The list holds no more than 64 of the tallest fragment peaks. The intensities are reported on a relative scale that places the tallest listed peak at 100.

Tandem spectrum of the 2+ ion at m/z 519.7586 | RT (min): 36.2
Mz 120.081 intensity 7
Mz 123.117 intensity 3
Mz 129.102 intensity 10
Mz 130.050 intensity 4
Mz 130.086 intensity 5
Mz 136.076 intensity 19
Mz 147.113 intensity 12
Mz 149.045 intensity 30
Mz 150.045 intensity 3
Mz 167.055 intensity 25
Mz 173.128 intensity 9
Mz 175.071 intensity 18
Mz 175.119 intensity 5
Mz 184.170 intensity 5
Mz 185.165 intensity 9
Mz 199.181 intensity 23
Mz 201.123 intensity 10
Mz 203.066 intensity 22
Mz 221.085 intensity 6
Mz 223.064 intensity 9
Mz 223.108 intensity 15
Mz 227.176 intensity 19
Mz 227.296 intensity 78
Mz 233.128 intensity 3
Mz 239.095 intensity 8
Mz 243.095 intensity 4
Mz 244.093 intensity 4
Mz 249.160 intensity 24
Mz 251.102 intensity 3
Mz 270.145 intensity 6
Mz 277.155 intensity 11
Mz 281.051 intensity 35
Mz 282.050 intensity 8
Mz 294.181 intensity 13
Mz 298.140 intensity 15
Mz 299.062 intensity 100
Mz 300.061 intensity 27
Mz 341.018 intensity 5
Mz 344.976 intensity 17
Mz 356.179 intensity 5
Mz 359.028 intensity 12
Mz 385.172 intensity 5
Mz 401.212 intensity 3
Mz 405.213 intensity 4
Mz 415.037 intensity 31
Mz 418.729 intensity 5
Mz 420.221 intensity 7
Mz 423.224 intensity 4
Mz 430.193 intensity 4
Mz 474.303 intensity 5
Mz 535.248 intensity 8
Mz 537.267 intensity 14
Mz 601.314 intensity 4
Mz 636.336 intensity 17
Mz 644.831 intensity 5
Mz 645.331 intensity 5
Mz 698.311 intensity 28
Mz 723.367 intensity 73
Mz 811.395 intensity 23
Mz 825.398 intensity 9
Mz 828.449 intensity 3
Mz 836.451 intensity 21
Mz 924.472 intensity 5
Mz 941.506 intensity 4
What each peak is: 147.113 -> y1 +K, 294.181 -> y2 +F, 423.224 -> y3 +E, 537.267 -> y4 +N, 636.336 -> y5 +V, 723.367 -> y6 +S, 836.451 -> y7 +L, 418.729 -> y7^2+, 203.066 -> b2 +DS, 129.102 -> y1-18, 130.086 -> y1-17, 277.155 -> y2-17, 405.213 -> y3-18, 298.140 -> b3-18, 385.172 -> b4-18, 175.071 -> a2, 430.193 -> int SVNE, 120.081 -> F immonium
Best match: DSLSVNEFK
Certainty: 99%
Formula: C45H71N11O17
Calculated mass: 1037.5029 Da
Error: -0.3 ppm
Explained intensity: 28%
Bond coverage: 7 of 8
Protein match: Protein S100-A13 (S100A13, Q99584)
Neutral mass: 1037.503 Da

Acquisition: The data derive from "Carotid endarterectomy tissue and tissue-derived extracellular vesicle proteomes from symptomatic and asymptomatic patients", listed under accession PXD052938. Biological source: Homo sapiens. Enzyme used for proteolysis: trypsin. Recorded with HCD fragmentation (instrument: Orbitrap Exploris 480).